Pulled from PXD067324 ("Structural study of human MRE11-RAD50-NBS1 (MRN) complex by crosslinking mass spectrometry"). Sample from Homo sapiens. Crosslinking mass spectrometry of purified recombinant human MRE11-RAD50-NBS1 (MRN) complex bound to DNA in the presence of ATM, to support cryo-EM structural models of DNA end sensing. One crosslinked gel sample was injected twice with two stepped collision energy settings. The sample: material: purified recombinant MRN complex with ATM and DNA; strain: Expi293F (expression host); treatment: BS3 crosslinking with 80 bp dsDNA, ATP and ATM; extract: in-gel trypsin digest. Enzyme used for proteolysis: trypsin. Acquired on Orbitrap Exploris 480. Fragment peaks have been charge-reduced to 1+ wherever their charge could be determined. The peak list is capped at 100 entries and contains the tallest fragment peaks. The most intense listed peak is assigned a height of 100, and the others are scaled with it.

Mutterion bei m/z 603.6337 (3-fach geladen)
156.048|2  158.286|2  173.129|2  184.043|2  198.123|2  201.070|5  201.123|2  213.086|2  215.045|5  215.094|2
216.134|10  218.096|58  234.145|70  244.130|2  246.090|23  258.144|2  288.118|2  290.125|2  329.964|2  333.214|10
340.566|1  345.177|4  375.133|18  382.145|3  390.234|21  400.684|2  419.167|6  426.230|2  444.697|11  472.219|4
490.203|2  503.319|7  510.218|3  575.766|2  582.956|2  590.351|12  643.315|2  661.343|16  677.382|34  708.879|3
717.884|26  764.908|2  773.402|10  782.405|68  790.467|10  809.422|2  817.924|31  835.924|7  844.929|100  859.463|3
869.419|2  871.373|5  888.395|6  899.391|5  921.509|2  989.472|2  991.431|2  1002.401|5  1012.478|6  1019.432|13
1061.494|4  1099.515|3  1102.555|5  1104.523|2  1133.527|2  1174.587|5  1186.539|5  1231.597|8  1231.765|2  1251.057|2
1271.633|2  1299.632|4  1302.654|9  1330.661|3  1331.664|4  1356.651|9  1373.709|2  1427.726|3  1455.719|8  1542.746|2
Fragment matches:
* 173.129 = int(IS-28)
* 201.123 = int(IS)
* 216.134 = y2-18
* 218.096 = a2
* 234.145 = y2
* 244.130 = int(GVS)
* 246.090 = b2
* 258.144 = int(SLG)
* 333.214 = y3
* 345.177 = int(SSLG)
* 375.133 = b3
* 390.234 = y4
* 444.697 = b7^2+
* 503.319 = y5
* 510.218 = b8^2+
* 590.351 = y6
* 661.343 = y12^2+
* 677.382 = y7
* 708.879 = y13-18^2+
* 717.884 = y13^2+
* 773.402 = y14-18^2+
* 782.405 = y14^2+
* 790.467 = y8
* 817.924 = y15^2+
* 888.395 = b7
* 921.509 = y9
* 991.431 = a8
* 1002.401 = b8-17
* 1019.432 = b8
Best match: C(+71.04)AEIDREMISSLGVSK
Match probability: 0.90
PTMs: propionamide on C1; Precursor mass error: -0.9 ppm; Precursor neutral mass: 1807.879 Da; Residues the ladder does not order: D5-E7, S15-K16